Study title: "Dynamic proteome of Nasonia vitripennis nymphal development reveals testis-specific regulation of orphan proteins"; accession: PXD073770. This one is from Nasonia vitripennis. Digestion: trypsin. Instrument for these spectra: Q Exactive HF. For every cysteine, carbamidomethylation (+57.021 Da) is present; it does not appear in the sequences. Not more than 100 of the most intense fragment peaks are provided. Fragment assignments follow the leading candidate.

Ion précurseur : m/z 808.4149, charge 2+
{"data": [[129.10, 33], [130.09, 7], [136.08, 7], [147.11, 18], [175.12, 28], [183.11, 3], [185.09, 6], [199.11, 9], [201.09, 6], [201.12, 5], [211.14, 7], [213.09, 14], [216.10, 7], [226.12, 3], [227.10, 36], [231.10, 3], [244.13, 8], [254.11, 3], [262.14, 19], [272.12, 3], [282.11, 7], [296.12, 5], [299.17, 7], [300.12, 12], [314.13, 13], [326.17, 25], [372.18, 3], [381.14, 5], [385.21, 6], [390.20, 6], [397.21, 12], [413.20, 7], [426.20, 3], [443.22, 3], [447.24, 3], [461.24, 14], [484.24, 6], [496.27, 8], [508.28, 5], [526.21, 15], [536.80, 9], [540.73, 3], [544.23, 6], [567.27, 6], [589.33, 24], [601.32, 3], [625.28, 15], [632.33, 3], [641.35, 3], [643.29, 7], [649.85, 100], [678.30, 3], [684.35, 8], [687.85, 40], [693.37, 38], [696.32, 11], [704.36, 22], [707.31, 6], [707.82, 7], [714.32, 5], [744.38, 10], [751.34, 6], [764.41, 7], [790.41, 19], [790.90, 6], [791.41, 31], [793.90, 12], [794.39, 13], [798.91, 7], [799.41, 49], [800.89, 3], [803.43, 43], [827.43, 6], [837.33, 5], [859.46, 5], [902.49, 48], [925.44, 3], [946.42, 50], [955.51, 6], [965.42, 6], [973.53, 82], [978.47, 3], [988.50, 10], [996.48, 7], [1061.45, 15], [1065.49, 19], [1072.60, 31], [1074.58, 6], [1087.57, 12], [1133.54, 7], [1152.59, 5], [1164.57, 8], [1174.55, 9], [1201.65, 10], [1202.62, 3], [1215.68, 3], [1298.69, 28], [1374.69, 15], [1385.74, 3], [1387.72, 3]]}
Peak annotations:
y1-H2O+: 129.10
y1-NH3+: 130.09
y1+: 147.11
int SP: 185.09
int PE-CO: 199.11
b2-H2O+: 213.09
int PE: 227.10
b2+: 231.10
y2-H2O+: 244.13
y2+: 262.14
int SPE-H2O: 296.12
b3-H2O+: 300.12
int SPE: 314.13
int PEV: 326.17
y3-H2O+: 372.18
y3+: 390.20
int SPEV: 413.20
y4-H2O+: 443.22
y4+: 461.24
int PEVAV: 496.27
b5-H2O+: 526.21
y10++: 536.80
b5+: 544.23
y5+: 589.33
y11++: 601.32
b6-H2O+: 625.28
b6+: 643.29
y12++: 649.85
y13-H2O++: 684.35
y13++: 693.37
b7-H2O+: 696.32
y6+: 704.36
b7+: 714.32
precursor-H2O++: 799.41
y7+: 803.43
y8+: 902.49
y9-H2O+: 955.51
y9+: 973.53
y10+: 1072.60
y11+: 1201.65
y12+: 1298.69
Top hit: ETSPEVAVVDKAQDK
ID confidence: almost certain, 99%
Calculated monoisotopic mass: 1614.8101 Da | Error: +3.2 ppm | Share of listed intensity explained: 61% | Cleavages seen: 13 of 14 | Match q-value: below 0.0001 | Order taken from the database: E1-T2